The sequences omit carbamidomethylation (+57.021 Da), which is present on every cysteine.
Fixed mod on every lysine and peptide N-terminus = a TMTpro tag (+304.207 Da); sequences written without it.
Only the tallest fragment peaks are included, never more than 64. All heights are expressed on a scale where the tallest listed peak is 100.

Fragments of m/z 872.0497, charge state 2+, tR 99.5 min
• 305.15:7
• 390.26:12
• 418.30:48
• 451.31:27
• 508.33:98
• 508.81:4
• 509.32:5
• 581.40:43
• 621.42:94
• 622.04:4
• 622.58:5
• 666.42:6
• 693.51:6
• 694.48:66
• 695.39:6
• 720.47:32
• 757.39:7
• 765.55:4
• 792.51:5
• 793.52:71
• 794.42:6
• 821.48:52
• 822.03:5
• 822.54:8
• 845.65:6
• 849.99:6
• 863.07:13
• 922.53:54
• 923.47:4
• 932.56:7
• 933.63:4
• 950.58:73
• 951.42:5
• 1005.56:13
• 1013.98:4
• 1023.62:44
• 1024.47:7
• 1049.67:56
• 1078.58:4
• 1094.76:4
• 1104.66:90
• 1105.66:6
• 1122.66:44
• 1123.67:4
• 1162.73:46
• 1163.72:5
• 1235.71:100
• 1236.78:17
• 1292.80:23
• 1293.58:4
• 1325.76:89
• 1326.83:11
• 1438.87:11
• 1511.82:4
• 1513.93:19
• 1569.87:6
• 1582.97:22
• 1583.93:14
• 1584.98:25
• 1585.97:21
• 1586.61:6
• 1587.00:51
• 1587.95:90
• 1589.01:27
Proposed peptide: LYLVETVIGK (99%)
Modifications: only the fixed ones
Elemental formula: C70[13C]14H141N13[15N]4O21
Precursor error: +0.5 ppm
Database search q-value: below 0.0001
Protein's organism: Streptomyces formicae
Measured neutral mass: 1742.085 Da
Order taken from the database: none
Fragment annotation:
390.26 a(1)
418.30 b(1)
451.31 y(1)
508.33 y(2)
581.40 b(2)
621.42 y(3)
666.42 a(3)
694.48 b(3)
695.39 b(3) isotope
720.47 y(4)
765.55 a(4)
793.52 b(4)
794.42 b(4) isotope
821.48 y(5)
863.07 parent-H2O++
922.53 b(5)
923.47 b(5) isotope
932.56 y(6)-H2O
950.58 y(6)
951.42 y(6) isotope
1005.56 b(6)-H2O
1023.62 b(6)
1024.47 b(6) isotope
1049.67 y(7)
1094.76 a(7)
1104.66 b(7)-H2O
1122.66 b(7)
1123.67 b(7) isotope
1162.73 y(8)
1163.72 y(8) isotope
1235.71 b(8)
1236.78 b(8) isotope
1292.80 b(9)
1325.76 y(9)
1326.83 y(9) isotope

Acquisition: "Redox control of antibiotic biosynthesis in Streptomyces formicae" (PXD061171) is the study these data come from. Sample organism: Streptomyces formicae. Recorded for this sample: material: whole-cell biomass; medium: SFM agar; time: 5 days growth. Cleaved with trypsin. For these measurements the instrument was Orbitrap Eclipse and fragmentation was done by CID. Fragment masses are of low resolution, good to about 0.5 m/z.